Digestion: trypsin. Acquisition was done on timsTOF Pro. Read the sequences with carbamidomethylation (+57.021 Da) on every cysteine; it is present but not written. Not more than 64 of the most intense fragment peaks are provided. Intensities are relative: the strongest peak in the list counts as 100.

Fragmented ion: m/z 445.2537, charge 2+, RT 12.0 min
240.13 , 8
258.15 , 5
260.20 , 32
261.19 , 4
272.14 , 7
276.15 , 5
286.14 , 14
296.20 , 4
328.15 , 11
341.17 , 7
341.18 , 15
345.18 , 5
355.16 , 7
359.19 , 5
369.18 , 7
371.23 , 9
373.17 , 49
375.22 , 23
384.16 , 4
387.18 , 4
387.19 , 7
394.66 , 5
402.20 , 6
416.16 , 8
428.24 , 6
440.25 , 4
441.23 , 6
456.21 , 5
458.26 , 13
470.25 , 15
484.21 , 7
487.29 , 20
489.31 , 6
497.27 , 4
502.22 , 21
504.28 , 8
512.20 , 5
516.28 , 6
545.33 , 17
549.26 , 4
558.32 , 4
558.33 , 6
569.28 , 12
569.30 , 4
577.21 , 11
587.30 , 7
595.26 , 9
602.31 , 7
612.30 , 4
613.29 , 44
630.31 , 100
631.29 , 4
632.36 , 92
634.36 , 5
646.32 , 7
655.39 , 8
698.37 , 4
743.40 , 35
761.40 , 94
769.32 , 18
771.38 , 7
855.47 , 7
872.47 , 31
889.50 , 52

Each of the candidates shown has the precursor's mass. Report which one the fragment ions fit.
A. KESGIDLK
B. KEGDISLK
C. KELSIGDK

KESGIDLK, option A.

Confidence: high, 99%
Peaks accounted for:
| m/z | ion |
|---|---|
| 240.13 | b2-H2O |
| 258.15 | b2 |
| 260.20 | y2 |
| 286.14 | GID internal |
| 328.15 | b3-NH3 |
| 345.18 | b3 |
| 373.17 | SGID internal |
| 375.22 | y3 |
| 387.19 | ESGI internal |
| 402.20 | b4 |
| 497.27 | b5-H2O |
| 545.33 | y5 |
| 612.30 | b6-H2O |
| 613.29 | b6-NH3 |
| 630.31 | b6 |
| 632.36 | y6 |
| 743.40 | b7 |
| 761.40 | y7 |
| 889.50 | p |